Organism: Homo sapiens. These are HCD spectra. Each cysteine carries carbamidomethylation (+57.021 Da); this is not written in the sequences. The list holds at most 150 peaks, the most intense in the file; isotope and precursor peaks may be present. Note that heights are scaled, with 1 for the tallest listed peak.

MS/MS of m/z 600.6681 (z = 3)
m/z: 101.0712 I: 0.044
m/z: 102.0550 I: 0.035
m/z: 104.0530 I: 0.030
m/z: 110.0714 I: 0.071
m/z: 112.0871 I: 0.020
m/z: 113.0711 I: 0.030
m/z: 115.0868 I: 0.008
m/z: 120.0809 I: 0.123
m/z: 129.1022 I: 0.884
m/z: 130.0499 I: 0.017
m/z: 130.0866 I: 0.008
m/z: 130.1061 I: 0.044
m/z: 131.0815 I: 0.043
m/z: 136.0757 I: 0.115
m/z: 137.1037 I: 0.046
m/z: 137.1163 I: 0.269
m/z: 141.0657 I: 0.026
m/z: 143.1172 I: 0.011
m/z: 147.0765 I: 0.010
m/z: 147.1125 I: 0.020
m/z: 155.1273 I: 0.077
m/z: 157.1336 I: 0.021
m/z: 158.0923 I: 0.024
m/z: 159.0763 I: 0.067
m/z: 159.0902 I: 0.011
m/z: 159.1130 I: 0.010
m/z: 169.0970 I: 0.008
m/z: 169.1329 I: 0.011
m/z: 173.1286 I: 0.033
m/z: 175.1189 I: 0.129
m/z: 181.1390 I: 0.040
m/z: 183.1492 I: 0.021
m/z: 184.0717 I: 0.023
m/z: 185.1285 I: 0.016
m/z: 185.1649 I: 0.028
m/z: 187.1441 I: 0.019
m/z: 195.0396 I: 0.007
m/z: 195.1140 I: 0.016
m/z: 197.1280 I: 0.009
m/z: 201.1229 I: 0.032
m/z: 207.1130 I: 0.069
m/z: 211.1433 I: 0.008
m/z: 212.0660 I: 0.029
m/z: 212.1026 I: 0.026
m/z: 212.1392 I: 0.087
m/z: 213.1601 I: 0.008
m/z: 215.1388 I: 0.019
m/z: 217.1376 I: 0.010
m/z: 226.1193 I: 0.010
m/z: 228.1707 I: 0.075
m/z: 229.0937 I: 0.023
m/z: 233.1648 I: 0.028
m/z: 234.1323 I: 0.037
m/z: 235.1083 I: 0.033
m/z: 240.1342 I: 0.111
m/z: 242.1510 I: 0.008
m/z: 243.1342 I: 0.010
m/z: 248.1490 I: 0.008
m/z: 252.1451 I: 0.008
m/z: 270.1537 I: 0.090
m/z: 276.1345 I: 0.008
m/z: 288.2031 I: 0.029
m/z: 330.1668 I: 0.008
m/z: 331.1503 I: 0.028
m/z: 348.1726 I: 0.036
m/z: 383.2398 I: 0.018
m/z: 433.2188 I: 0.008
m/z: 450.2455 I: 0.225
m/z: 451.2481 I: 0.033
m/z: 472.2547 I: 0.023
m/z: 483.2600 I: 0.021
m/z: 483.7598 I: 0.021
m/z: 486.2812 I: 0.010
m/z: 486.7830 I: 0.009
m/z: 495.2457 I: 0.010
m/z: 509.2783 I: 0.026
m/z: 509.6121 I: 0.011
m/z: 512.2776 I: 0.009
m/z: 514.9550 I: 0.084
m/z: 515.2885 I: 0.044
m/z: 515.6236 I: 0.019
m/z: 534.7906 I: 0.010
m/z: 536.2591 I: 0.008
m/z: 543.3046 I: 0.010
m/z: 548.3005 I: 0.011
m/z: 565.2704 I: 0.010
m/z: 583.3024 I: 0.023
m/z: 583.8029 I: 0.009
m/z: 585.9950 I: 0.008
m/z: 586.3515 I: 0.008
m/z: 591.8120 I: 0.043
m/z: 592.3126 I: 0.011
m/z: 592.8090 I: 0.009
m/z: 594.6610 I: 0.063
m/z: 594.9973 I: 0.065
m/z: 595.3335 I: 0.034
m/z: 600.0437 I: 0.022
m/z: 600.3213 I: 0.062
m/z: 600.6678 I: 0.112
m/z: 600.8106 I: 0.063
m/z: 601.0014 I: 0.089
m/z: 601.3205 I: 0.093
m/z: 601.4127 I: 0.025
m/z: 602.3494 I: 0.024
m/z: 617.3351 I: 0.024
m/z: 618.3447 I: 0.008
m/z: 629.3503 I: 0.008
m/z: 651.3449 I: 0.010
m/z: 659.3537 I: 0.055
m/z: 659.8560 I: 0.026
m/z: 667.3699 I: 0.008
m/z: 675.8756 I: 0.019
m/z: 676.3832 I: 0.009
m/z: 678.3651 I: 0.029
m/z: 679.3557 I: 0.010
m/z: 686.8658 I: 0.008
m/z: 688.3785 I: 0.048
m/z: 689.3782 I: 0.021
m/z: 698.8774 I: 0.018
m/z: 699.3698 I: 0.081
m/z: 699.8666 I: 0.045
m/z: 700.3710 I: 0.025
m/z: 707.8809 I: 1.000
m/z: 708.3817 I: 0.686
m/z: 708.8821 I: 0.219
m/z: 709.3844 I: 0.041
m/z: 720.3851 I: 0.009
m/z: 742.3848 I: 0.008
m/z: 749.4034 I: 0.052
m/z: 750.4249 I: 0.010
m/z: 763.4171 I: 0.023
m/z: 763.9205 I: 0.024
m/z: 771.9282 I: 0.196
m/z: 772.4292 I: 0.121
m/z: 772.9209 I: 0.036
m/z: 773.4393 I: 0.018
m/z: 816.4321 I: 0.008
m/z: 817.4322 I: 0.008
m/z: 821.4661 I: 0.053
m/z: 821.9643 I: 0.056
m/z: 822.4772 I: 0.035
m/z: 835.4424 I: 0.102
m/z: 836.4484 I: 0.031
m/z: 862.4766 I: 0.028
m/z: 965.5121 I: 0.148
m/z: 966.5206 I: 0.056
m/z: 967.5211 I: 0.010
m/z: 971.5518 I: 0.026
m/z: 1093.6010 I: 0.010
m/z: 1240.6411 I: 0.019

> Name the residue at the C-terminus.
That is arginine (R).

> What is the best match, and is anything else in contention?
{"GTVKPNANRIALDFQR": "99%"}

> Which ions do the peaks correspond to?
101.0712  Imm-Q
112.0871  Imm-R-NH3
120.0809  Imm-F
131.0815  a2+
141.0657  b2-H2O+
157.1336  internal-IA-CO
158.0923  y1-NH3+
159.0763  b2+
173.1286  internal-TV-CO
175.1189  y1+
185.1285  internal-IA
201.1229  internal-TV
212.1026  internal-PN
228.1707  internal-VK
240.1342  b3-H2O+
242.1510  b5++
276.1345  internal-FQ
433.2188  y3-NH3+
450.2455  y3+
451.2481  y3+ isotope
514.9550  y13+++
515.2885  y13+++ isotope
515.6236  y13+++ 2nd isotope
565.2704  y4+
594.6610  precursor-H2O+++
594.9973  precursor-H2O+++ isotope
595.3335  precursor-H2O+++ 2nd isotope
600.6678  precursor+++
601.0014  precursor+++ isotope
651.3449  b7-NH3+
659.3537  y11++
659.8560  y11++ isotope
667.3699  b13-NH3++
675.8756  b13++
676.3832  b13++ isotope
698.8774  y12-H2O++
699.3698  y12-NH3++
699.8666  y12-NH3++ isotope
700.3710  y12-NH3++ 2nd isotope
707.8809  y12++
708.3817  y12++ isotope
708.8821  y12++ 2nd isotope
709.3844  y12++ 3rd isotope
763.4171  y13-NH3++
763.9205  y13-NH3++ isotope
771.9282  y13++
772.4292  y13++ isotope
821.4661  y14++
821.9643  y14++ isotope
862.4766  y7+